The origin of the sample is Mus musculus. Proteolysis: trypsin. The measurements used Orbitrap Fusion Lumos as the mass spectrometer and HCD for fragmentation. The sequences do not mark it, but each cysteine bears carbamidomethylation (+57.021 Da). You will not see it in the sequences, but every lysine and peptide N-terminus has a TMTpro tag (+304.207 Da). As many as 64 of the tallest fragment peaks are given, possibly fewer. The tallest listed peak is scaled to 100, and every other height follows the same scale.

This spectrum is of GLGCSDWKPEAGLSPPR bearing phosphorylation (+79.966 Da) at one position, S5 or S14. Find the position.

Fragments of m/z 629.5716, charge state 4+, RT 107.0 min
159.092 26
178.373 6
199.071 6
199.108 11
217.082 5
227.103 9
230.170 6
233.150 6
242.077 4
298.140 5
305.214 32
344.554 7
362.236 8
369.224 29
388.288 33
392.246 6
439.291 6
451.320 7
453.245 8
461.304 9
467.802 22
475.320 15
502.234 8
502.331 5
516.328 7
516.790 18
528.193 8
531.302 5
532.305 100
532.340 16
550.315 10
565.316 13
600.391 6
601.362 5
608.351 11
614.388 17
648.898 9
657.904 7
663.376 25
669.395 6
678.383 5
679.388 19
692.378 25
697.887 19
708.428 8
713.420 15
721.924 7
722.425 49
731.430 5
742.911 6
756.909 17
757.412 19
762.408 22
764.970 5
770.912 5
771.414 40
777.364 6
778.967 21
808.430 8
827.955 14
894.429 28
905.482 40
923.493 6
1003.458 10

The observation of b8^2 at 756.909, b6 at 894.429 and y9 at 1003.458 is consistent with S14 and inconsistent with S5. The location is S14: GLGCSDWKPEAGLS[Phospho]PPR.

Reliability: confident, 99%
Ions assigned: 369.22 [y3], 777.36 [y7], 1003.46 [y9], 502.23 [y9^2], 362.24 [b1], 475.32 [b2], 532.34 [b3], 692.38 [b4], 894.43 [b6], 756.91 [b8^2], 905.48 [b11^2], 608.35 [y6-H3PO4], 679.39 [y7-H3PO4], 808.43 [y8-H3PO4], 453.25 [y9-H3PO4^2], 669.40 [y10-H3PO4^2], 298.14 [PEA internal], 159.09 [imm W], 305.21 [intact tag], 757.41 [b8^2 isotope]